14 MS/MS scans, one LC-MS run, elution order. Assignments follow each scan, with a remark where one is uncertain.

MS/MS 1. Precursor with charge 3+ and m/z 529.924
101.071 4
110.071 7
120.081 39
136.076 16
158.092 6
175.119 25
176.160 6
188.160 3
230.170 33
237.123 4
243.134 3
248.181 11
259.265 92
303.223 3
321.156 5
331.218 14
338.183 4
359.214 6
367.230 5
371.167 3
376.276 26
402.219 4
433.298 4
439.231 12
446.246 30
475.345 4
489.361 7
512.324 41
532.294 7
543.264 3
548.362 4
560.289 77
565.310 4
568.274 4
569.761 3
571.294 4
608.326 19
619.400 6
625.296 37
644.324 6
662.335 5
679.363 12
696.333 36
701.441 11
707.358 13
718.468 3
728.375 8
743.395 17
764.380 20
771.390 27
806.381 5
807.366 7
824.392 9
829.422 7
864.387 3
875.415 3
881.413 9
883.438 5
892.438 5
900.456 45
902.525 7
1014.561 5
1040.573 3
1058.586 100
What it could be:
1. (tmt)-TN(deam)NFGQAGETYR [0.95]
Mods: a TMT 6/10/11-plex tag on the N-terminus and deamidation on N2
Formula: C65[13C]4H103N18[15N]O24
Calculated monoisotopic mass: 1586.7528 Da
Precursor neutral mass: 1586.750 Da
Fragment matches: 101.071 Imm-Q, 120.081 Imm-F, 136.076 Imm-Y, 158.092 y1-NH3, 175.119 y1, 230.170 whole tag, 303.223 a1, 321.156 y2-NH3, 331.218 b1, 338.183 y2, 439.231 y3, 446.246 b2, 532.294 a3, 543.264 b3-NH3, 560.289 b3, 568.274 y4, 625.296 y5, 679.363 a4, 696.333 y6, 707.358 b4, 764.380 b5, 806.381 y7-H2O, 807.366 y7-NH3, 824.392 y7, 864.387 y8-NH3, 875.415 b6-NH3, 881.413 y8, 892.438 b6

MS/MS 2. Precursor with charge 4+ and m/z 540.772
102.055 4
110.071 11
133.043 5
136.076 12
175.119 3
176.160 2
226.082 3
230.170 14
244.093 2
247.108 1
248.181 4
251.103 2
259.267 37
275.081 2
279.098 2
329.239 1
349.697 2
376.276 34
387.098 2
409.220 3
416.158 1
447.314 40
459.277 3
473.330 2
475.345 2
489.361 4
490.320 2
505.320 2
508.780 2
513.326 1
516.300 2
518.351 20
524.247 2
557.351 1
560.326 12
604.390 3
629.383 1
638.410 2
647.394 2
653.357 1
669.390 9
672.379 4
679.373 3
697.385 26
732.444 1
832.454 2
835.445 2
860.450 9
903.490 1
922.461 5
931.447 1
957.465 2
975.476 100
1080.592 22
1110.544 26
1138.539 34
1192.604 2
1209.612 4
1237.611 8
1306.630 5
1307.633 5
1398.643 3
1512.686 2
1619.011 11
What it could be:
1. (tmt)-GATTHYDYVC(cam)NEAAK(tmt) selected as M+2 [0.75]
2. (tmt)-GATTHYDYVC(cam)N(deam)EAAK(tmt) selected as M+1 [0.20]
The 1 Da shift has two readings: isotope or deamidation.
Precursor neutral mass: 2159.059 Da (M+2 peak)
Fragment matches, taking the likeliest candidate: 102.055 Imm-E, 110.071 Imm-H, 133.043 Imm-C(cam), 136.076 Imm-Y, 226.082 int NE-H2O, 230.170 whole tag, 244.093 int NE, 251.103 int YD-CO, 275.081 int C(cam)N, 279.098 int YD, 376.276 y1, 416.158 int HYD, 447.314 y2, 459.277 b3, 518.351 y3, 560.326 b4, 629.383 y4-H2O, 647.394 y4, 669.390 a5, 679.373 b5-H2O, 697.385 b5, 832.454 a6, 860.450 b6, 957.465 b7-H2O, 975.476 b7, 1110.544 a8, 1138.539 b8, 1209.612 a9, 1237.611 b9

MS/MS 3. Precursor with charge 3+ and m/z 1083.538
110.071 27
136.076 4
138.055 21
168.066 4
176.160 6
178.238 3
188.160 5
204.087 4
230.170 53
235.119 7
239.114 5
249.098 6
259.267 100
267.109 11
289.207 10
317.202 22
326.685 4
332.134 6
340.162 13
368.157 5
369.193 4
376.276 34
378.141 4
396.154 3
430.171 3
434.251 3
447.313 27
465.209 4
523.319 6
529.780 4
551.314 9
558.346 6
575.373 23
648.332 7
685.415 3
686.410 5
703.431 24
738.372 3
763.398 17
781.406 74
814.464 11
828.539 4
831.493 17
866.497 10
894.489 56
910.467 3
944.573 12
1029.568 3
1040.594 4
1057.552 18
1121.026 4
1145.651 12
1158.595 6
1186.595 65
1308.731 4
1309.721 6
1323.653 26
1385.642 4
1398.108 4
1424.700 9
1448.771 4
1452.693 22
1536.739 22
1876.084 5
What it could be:
1. (tmt)-SPHTEIYEHEM(ox)PGGQYSNLQQQAK(tmt) selected as M+2 [0.80]
2. (tmt)-SPHTEIYEHEMP(ox)GGQYSNLQQQAK(tmt) selected as M+2 [0.15]
The doubt is over which residue is modified.
Precursor neutral mass: 3247.592 Da (M+2 peak)
Fragment matches, taking the likeliest candidate: 110.071 Imm-H, 136.076 Imm-Y, 230.170 whole tag, 235.119 int PH, 239.114 int HT, 249.098 int EH-H2O, 267.109 int EH, 289.207 a1, 317.202 b1, 326.685 b4²⁺, 340.162 int PGGQ, 368.157 int HTE, 376.276 y1, 378.141 int EHE-H2O, 396.154 int EHE, 430.171 int YEH, 447.313 y2, 465.209 int PHTE, 523.319 a3, 551.314 b3, 558.346 y3-NH3, 575.373 y3, 685.415 y4-H2O, 686.410 y4-NH3, 703.431 y4, 763.398 b5-H2O, 781.406 b5, 814.464 y5-NH3, 831.493 y5, 866.497 a6, 894.489 b6, 944.573 y6, 1057.552 b7, 1145.651 y8, 1158.595 a8, 1186.595 b8, 1323.653 b9, 1424.700 a10, 1452.693 b10

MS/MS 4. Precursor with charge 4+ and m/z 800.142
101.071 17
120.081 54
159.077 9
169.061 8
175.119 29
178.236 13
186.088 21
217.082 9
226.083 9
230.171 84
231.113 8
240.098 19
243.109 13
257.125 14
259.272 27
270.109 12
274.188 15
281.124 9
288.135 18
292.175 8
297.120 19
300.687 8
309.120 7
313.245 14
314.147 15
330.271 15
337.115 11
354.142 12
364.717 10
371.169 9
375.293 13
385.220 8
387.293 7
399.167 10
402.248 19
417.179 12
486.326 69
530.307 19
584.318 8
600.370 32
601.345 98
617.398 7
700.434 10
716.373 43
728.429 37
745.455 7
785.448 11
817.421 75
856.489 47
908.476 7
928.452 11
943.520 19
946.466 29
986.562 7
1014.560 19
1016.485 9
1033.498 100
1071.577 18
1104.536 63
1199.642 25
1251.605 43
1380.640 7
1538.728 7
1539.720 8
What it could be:
1. K(tmt)QNQQSAGQQGQFGTEFASETDAQQVR [0.99]
Mods: a TMT 6/10/11-plex tag on K1
Formula: C130[13C]4H210N41[15N]O49
Calculated monoisotopic mass: 3196.5336 Da
Precursor neutral mass: 3196.539 Da
Fragment matches: 101.071 Imm-Q, 120.081 Imm-F, 159.077 int SA, 175.119 y1, 186.088 int GQ, 217.082 int SE, 230.171 whole tag, 243.109 int QN, 257.125 int QQ, 274.188 y2, 292.175 b3-NH3²⁺, 300.687 b3²⁺, 314.147 int GQQ, 330.271 a1, 364.717 b4²⁺, 371.169 int QNQ, 385.220 y3-NH3, 402.248 y3, 486.326 b2, 530.307 y4, 584.318 y5-NH3, 600.370 b3, 601.345 y5, 700.434 a4, 716.373 y6, 728.429 b4, 817.421 y7, 856.489 b5, 928.452 y8-H2O, 943.520 b6, 946.466 y8, 986.562 a7, 1014.560 b7, 1033.498 y9, 1071.577 b8, 1104.536 y10, 1199.642 b9, 1251.605 y11, 1380.640 y12, 1538.728 y14, 1539.720 y14 iso1

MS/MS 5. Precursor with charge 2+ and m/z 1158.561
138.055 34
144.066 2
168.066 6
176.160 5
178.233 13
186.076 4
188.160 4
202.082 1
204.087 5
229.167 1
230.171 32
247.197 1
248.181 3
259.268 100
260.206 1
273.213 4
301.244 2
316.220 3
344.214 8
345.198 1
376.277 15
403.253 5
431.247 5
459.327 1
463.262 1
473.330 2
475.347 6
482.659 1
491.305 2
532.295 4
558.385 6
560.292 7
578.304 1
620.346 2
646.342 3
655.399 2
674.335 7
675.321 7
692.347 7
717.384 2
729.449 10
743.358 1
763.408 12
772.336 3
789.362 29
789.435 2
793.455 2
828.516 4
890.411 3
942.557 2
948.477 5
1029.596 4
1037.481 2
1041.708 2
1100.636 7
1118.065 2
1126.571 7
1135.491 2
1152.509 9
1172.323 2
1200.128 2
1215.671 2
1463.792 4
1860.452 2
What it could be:
1. (tmt)-NSENN(deam)TFDASNVGNM(ox)VK(tmt) [0.75]
2. (tmt)-NSEN(deam)NTFDASNVGNM(ox)VK(tmt) [0.20]
The doubt is over which residue is modified.
Precursor neutral mass: 2315.107 Da
Fragment matches, taking the likeliest candidate: 230.171 whole tag, 316.220 a1, 344.214 b1, 376.277 y1, 403.253 a2, 431.247 b2, 475.347 y2, 532.295 a3, 558.385 y3-CH4SO, 560.292 b3, 646.342 a4, 674.335 b4, 729.449 y5-CH4SO, 772.336 b5-NH3, 789.362 b5, 793.455 y5, 828.516 y6-CH4SO, 890.411 b6, 942.557 y7-CH4SO, 1029.596 y8-CH4SO, 1037.481 b7, 1100.636 y9-CH4SO, 1126.571 parent-CH4SO²⁺, 1135.491 b8-NH3, 1152.509 b8

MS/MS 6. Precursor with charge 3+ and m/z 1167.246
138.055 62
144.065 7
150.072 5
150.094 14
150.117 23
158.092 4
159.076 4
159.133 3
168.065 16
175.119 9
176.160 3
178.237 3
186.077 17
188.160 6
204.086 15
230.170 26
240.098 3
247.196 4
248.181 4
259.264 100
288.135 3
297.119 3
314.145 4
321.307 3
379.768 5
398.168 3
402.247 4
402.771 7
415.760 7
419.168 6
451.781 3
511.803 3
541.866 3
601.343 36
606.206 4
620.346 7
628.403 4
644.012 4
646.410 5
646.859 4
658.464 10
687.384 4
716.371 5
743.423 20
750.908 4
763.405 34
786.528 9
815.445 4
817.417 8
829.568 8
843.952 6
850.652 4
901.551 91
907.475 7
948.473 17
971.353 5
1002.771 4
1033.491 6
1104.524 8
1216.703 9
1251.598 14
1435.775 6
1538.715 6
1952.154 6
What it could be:
1. (tmt)-K(tmt)Q(deam)NQQSAAGQQGQFGTEFASETDAQQVR selected as M+1 [0.25]
2. (tmt)-K(tmt)QN(deam)QQSAAGQQ(deam)GQFGTEFASETDAQQVR [0.25]
3. (tmt)-K(tmt)QN(deam)Q(deam)QSAAGQQGQFGTEFASETDAQQVR [0.10]
4. (tmt)-K(tmt)QN(deam)QQ(deam)SAAGQQGQFGTEFASETDAQQVR [0.10]
Precursor neutral mass: 3498.716 Da (M+1 peak)
Fragment matches, taking the likeliest candidate: 158.092 y1-NH3, 175.119 y1, 230.170 whole tag, 402.247 y3, 415.760 b3²⁺, 601.343 y5, 716.371 y6, 750.908 b10²⁺, 817.417 y7, 907.475 b13²⁺, 1033.491 y9, 1104.524 y10, 1251.598 y11, 1538.715 y14

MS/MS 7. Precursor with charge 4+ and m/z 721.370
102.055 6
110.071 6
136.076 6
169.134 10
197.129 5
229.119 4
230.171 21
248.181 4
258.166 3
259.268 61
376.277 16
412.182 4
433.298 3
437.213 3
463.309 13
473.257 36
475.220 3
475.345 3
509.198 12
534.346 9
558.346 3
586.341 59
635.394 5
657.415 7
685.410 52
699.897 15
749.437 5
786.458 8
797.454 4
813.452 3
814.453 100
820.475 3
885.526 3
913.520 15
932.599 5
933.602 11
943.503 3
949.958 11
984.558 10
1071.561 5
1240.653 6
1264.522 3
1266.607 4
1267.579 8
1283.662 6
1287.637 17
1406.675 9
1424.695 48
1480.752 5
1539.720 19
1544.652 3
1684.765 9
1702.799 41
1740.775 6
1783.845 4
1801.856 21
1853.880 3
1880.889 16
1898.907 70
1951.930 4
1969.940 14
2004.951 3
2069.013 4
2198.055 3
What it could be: none found
Precursor neutral mass: 2881.451 Da

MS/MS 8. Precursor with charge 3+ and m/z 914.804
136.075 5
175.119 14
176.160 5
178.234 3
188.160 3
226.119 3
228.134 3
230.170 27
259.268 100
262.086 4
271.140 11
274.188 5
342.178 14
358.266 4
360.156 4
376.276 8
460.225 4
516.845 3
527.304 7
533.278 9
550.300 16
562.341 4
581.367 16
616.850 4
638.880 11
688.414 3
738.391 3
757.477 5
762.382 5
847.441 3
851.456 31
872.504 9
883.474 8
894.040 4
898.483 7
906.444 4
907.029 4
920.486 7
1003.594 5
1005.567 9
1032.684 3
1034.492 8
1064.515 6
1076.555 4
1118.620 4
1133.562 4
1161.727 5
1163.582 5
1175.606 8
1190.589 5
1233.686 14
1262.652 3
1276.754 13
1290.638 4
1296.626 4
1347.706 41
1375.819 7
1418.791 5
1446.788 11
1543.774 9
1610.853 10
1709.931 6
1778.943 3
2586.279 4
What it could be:
1. (tmt)-STDK(tmt)N(deam)IDNVYVSANPDFVER [0.80]
2. (tmt)-STDK(tmt)NIDN(deam)VYVSANPDFVER [0.15]
The doubt is over which residue is modified.
Precursor neutral mass: 2741.390 Da
Fragment matches, taking the likeliest candidate: 136.075 Imm-Y, 175.119 y1, 230.170 whole tag, 360.156 int PDF, 533.278 b3, 550.300 y4, 762.382 y6, 898.483 b12²⁺, 1005.567 b5, 1034.492 y9, 1133.562 y10, 1233.686 b7, 1296.626 y11, 1418.791 a9, 1446.788 b9

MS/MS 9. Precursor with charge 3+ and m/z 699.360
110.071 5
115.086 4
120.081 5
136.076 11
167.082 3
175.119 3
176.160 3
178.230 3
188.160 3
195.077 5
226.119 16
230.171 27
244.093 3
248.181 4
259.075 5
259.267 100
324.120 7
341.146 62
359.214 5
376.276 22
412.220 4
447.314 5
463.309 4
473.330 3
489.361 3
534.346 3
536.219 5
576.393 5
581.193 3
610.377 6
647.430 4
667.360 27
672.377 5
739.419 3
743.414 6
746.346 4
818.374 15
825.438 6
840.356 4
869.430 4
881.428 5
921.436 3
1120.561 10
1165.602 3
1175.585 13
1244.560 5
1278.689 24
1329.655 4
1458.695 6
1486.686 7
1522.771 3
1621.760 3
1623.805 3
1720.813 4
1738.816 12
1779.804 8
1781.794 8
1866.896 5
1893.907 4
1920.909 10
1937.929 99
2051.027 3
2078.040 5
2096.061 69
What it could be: unidentified
Precursor neutral mass: 2095.058 Da

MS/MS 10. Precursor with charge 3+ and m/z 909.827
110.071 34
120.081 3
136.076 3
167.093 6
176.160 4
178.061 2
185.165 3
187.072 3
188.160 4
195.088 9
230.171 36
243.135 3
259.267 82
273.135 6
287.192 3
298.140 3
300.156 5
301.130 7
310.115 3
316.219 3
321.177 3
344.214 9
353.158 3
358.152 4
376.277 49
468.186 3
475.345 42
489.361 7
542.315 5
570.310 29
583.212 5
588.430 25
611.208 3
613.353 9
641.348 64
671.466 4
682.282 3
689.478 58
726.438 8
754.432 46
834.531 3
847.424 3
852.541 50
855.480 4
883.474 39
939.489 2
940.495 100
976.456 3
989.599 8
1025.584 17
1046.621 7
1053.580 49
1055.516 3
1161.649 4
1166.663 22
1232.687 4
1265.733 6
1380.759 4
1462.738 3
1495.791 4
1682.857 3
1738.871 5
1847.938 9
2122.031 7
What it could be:
1. (tmt)-GGPEAIEGILVDN(deam)ADGHYTIVK(tmt) [0.99]
Mods: a TMT 6/10/11-plex tag on the N-terminus, deamidation on N13 and a TMT 6/10/11-plex tag on K22
Formula: C116[13C]8H197N27[15N]2O39
Calculated monoisotopic mass: 2726.4533 Da
Precursor neutral mass: 2726.459 Da
Fragment matches: 110.071 Imm-H, 136.076 Imm-Y, 167.093 int GH-CO, 187.072 int EG, 195.088 int GH, 230.171 whole tag, 243.135 int IE, 273.135 int HY-CO, 287.192 b1, 298.140 int PEA, 300.156 int IEG, 301.130 int HY, 310.115 int DGH, 316.219 a2, 344.214 b2, 358.152 int GHY, 376.277 y1, 475.345 y2, 542.315 a4, 570.310 b4, 588.430 y3, 613.353 a5, 641.348 b5, 671.466 y4-H2O, 689.478 y4, 726.438 a6, 754.432 b6, 834.531 y5-H2O, 852.541 y5, 855.480 a7, 883.474 b7, 940.495 b8, 989.599 y6, 1025.584 a9, 1046.621 y7, 1053.580 b9, 1161.649 y8, 1166.663 b10, 1232.687 y9, 1265.733 b11, 1380.759 b12, 1462.738 y11, 1495.791 b13, 1738.871 b16, 2122.031 b19-H2O

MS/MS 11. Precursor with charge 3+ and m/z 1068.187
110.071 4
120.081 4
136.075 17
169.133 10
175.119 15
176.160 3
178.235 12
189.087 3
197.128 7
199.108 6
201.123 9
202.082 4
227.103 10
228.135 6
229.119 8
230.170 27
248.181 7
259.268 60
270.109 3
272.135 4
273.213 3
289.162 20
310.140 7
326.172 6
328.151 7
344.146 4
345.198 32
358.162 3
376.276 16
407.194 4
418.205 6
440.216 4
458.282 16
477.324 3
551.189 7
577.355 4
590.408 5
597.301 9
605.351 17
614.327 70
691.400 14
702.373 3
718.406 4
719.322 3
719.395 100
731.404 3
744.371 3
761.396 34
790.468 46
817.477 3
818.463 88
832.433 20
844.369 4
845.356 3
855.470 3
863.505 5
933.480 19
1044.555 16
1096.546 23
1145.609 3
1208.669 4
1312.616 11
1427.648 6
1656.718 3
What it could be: unknown
Precursor neutral mass: 3201.539 Da

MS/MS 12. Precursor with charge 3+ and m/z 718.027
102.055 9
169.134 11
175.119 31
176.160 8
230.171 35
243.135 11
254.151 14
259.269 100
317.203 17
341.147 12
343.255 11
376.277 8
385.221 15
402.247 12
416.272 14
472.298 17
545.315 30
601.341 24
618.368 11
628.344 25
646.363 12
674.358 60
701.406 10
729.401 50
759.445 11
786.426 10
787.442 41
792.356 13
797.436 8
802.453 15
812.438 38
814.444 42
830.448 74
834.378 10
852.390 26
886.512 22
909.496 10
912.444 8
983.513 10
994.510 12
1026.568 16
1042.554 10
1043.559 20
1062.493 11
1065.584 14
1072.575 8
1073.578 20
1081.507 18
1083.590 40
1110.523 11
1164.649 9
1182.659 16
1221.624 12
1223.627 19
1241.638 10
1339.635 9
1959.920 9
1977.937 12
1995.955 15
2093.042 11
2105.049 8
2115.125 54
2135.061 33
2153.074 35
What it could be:
1. (tmt)-SVEELVADLDSVPENIR with a calcium ion in place of two protons (+37.947 Da) (unlocalised) [0.90]
Precursor neutral mass: 2151.059 Da
Fragment matches: 102.055 Imm-E, 175.119 y1, 230.171 whole tag, 317.203 b1, 341.147 int PEN, 385.221 y3-NH3, 402.247 y3, 416.272 b2, 545.315 b3, 628.344 y5, 646.363 a4, 674.358 b4, 759.445 a5, 787.442 b5, 814.444 y7, 886.512 b6, 912.444 y8-NH3, 1042.554 y9, 1110.523 b8

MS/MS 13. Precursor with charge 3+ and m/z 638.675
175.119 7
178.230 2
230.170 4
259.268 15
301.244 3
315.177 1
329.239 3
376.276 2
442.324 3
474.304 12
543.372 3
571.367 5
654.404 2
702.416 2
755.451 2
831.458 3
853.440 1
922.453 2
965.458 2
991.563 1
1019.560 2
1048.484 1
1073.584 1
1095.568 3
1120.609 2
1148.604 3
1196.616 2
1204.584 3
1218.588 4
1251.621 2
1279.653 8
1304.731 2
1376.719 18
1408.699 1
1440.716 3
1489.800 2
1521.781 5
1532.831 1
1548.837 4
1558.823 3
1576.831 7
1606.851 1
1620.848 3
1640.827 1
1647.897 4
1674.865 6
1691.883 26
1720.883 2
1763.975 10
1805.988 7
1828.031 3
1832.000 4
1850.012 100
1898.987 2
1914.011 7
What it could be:
1. (tmt)-VLEM(ox)TIEELDLSVR with a sodium ion in place of a proton (+21.982 Da) (unlocalised) [0.90]
Precursor neutral mass: 1913.003 Da
Fragment matches: 175.119 y1, 230.170 whole tag, 301.244 a1, 329.239 b1, 442.324 b2, 474.304 y4, 543.372 a3, 571.367 b3, 654.404 b4-CH4SO, 702.416 y6, 755.451 b5-CH4SO, 831.458 y7, 965.458 y8-NH3, 1019.560 b7-CH4SO, 1095.568 y9, 1148.604 b8-CH4SO, 1196.616 y10, 1279.653 y11-CH4SO, 1376.719 b10-CH4SO, 1408.699 y12-CH4SO, 1440.716 b10, 1489.800 b11-CH4SO, 1521.781 y13-CH4SO, 1576.831 b12-CH4SO, 1640.827 b12, 1914.011 parent

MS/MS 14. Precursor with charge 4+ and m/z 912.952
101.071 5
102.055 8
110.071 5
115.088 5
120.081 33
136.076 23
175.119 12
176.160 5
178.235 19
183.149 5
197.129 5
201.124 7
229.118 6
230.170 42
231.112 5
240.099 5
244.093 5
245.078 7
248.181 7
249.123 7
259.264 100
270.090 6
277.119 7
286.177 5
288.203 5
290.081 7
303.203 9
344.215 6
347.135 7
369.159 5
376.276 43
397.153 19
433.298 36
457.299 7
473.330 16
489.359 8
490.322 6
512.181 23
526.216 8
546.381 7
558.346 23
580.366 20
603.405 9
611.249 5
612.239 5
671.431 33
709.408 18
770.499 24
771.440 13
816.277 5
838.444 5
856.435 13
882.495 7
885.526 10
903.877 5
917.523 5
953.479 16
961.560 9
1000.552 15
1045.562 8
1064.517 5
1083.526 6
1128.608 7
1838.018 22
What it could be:
1. (tmt)-NITIVDDQGNEQLC(cam)EVLFTFEN(deam)EEFGK(tmt) selected as M+1 [0.80]
Precursor neutral mass: 3647.779 Da (M+1 peak)
Fragment matches: 101.071 Imm-Q, 102.055 Imm-E, 120.081 Imm-F, 230.170 whole tag, 344.215 b1, 376.276 y1, 433.298 y2, 457.299 b2, 558.346 b3, 580.366 y3, 671.431 b4, 709.408 y4, 770.499 b5, 838.444 y5, 885.526 b6, 953.479 y6, 1000.552 b7, 1064.517 y7-H2O, 1128.608 b8

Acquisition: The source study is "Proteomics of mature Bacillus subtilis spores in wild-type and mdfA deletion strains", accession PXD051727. Sample origin: Bacillus subtilis PY79. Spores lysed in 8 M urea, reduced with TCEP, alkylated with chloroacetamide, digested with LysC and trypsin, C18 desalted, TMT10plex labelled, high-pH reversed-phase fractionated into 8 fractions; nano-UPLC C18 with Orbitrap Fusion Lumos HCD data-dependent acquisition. Sample conditions: strain: PY79; material: mature spores; extract: high pH reversed-phase peptide fraction; fraction: 2. The protease here was trypsin.